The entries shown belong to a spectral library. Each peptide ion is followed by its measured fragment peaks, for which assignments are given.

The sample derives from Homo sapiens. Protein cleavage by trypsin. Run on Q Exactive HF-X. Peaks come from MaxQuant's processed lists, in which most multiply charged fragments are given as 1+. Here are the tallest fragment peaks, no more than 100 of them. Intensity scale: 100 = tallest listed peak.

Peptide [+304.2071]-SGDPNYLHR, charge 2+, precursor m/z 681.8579
(110.072, 8) immonium H
(112.087, 2) immonium R-17
(115.087, 1)
(116.071, 2)
(136.076, 4) immonium Y
(155.093, 1)
(157.109, 1) y1-18
(158.092, 2) y1-17
(166.061, 1)
(175.119, 23) y1
(212.103, 3) internal PN
(230.170, 3)
(233.180, 1)
(251.150, 2) internal LH
(252.145, 5)
(278.125, 2)
(295.152, 7) y2-17
(300.445, 4)
(305.214, 1) tag ion
(312.178, 5) y2
(323.225, 3)
(375.165, 5) internal PNY
(392.246, 3) b1
(425.263, 2) y3
(460.255, 1)
(488.251, 2) internal PNYL
(492.312, 2)
(564.295, 22) b3
(588.326, 2) y4
(597.316, 3)
(625.310, 3) internal PNYLH
(642.338, 2)
(649.854, 1)
(650.388, 1)
(685.342, 2) y5-17
(739.390, 3)
(775.392, 4) b5
(782.394, 9) y6-17
(799.421, 100) y6
(910.462, 2) a6
(938.452, 2) b6
(1051.538, 4) b7
(1184.552, 1)
(1187.571, 1)
(1190.570, 2)
(1201.569, 21)
(1207.591, 26)
Conf.: high, 99%